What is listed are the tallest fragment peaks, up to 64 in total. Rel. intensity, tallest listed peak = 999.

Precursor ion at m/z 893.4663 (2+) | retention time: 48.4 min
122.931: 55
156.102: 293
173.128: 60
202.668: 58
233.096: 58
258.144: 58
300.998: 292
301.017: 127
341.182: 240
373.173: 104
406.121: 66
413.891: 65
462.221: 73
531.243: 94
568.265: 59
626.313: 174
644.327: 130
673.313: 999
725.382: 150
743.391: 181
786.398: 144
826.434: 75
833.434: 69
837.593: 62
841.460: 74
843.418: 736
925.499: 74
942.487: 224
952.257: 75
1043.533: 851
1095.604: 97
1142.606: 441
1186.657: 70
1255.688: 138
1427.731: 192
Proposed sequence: GTK(+72.02)GDLVTVGLPNGEEK (confidence 0.90)
PTMs: lactylation on K3
Calculated monoisotopic mass: 1784.9156 Da
Mass error: +1.4 ppm
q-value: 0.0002
Protein: Myosin heavy chain, muscle isoform X5 (LOC113201709, A0A9C6XQK9)
Observed mass: 1784.918 Da
Order not shown by the fragments: G1-K3, G4-D5, P12-N13, G14-K17
Annotated peaks: 673.313 = y6; 1043.533 = y10; 843.418 = y8; 1142.606 = y11; 341.182 = b3-H2O; 942.487 = y9; 1427.731 = y14; 743.391 = b7; 626.313 = b6-H2O; 725.382 = b7-H2O; 786.398 = y7; 1255.688 = y12; 644.327 = b6; 373.173 = int(K(+72.02)GD); 1095.604 = b11-H2O; 531.243 = b5; 826.434 = b8-H2O; 925.499 = b9-H2O; 462.221 = y4; 258.144 = y2-H2O

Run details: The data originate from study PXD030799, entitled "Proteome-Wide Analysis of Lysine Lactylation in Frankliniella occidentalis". Species of origin: Frankliniella sp. BIOUG14947-G11. Sample details: material: whole insect; extract: anti-lactyllysine immunoaffinity enrichment. The proteins were cleaved with trypsin. Spectra were acquired by HCD fragmentation; the instrument was Q Exactive HF.